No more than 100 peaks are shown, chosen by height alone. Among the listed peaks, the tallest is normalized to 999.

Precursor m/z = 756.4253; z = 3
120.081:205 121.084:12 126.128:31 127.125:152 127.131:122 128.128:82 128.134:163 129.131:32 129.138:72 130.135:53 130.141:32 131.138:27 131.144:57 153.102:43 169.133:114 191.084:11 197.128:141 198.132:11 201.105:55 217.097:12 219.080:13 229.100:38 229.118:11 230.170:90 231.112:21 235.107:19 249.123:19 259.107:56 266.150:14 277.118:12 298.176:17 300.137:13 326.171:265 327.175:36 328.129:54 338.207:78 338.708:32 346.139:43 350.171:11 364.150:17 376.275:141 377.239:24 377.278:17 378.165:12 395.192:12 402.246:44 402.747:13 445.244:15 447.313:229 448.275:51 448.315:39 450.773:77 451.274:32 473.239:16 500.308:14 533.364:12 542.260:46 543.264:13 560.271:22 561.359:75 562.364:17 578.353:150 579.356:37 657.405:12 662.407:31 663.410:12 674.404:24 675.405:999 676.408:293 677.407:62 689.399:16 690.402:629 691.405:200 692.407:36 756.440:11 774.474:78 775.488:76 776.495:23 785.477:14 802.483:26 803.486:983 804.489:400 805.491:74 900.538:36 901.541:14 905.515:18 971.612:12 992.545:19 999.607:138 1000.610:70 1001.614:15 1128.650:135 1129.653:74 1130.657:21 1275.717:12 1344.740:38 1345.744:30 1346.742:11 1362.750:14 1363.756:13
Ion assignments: y1 (376.275); y2 (447.313); y3 (578.353); y4 (675.405); y4²⁺ (338.207); y5 (774.474); y6 (905.515); y7 (992.545); b1 (377.239); b2 (448.275); b3 (561.359); b4 (690.402); b5 (803.486); b6 (900.538); b7 (999.607); b8 (1128.650); b9 (1275.717); b10 (1362.750); b5-H2O (785.477); b10-H2O (1344.740); a3 (533.364); a4 (662.407); a5 (775.488); a7 (971.612); PV-CO internal (169.133); SM-CO internal (191.084); PV internal (197.128); PM-CO internal (201.105); FS-H2O internal (217.097); SM internal (219.080); PM internal (229.100); VE internal (229.118); FS internal (235.107); EF-CO internal (249.123); EF-H2O internal (259.107); EF internal (277.118); PMA internal (300.137); PVE internal (326.171); EFS-H2O internal (346.139); EFS internal (364.150); PVEF internal (473.239); PVEFS internal (560.271); imm. F (120.081); tag ion (230.170); tag reporter (126.128); tag reporter (127.125); tag reporter (127.131); tag reporter (128.128); tag reporter (128.134); tag reporter (129.131); tag reporter (129.138); tag reporter (130.135); tag reporter (130.141); tag reporter (131.138); tag reporter (131.144); imm. F+i (121.084); PV internal+i (198.132); PVE internal+i (327.175); y4²⁺+i (338.708); y1+i (377.278); y2+i (448.315); b3+i (562.364); y3+i (579.356); a4+i (663.410); y4+i (676.408); y4+2i (677.407); b4+i (691.405); b4+2i (692.407); a5+i (776.495); b5+i (804.489); b5+2i (805.491); b6+i (901.541); b7+i (1000.610); b7+2i (1001.614); b8+i (1129.653); b8+2i (1130.657); b10-H2O+i (1345.744); b10-H2O+2i (1346.742); b10+i (1363.756)
Rank 1: (tmt)-FALEIPVEFSMVPMAK(tmt) - 0.99
Calculated mass: 2266.2511 Da
Mass error: +1.3 ppm
Share of listed intensity explained: 93%
Backbone bonds with an ion: 15 of 15
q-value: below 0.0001
Protein: Murinoglobulin-1 (Mug1, P28665)

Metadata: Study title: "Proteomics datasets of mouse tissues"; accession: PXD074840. Sample from Mus musculus. Sample details: strain: C57BL/6N; sex: male and female mixed in TMT set. enzyme=trypsin. The measurements used Orbitrap Exploris 240 as the mass spectrometer and HCD for fragmentation.